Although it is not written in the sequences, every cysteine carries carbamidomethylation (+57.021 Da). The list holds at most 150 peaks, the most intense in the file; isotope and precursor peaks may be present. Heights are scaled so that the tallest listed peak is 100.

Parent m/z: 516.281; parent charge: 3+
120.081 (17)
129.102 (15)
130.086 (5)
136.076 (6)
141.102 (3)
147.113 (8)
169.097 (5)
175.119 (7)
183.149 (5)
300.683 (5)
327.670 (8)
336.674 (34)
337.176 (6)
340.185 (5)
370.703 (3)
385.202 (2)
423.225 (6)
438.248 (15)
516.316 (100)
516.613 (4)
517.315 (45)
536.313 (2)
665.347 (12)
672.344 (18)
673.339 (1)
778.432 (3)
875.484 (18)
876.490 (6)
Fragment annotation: y1 = 147.113 | y3 = 423.225 | y4 = 536.313 | y5 = 665.347 | y6 = 778.432 | y7 = 875.484 | y7^2 = 438.248 | b6 = 672.344 | b6^2 = 336.674 | b7^2 = 385.202 | y1-18 = 129.102 | y1-17 = 130.086 | b6-18^2 = 327.670 | internal PLE = 340.185 | immonium F = 120.081 | b6^2+i = 337.176 | y7+i = 876.490
Peptide call: ARKNSDPLEIFEK [confident, 99%]
Mods: none
Molecular formula: C68H111N19O22
Intensity explained: 49%
Cleavages seen: 6 of 12
From protein: Small ribosomal subunit protein uS7 (rpsG, Q88QN9)
Location: 52-64
Taxon: Pseudomonas putida
Order not shown by the fragments: A1-D6, F11-E12

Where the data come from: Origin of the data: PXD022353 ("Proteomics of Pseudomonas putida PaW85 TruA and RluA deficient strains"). The sample material stems from Pseudomonas putida KT2440. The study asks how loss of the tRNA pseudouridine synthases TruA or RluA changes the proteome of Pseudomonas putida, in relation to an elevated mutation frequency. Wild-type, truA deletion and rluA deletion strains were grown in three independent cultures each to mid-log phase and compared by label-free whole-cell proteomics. Proteins were cut into peptides with trypsin. Spectrometer: LTQ Orbitrap XL.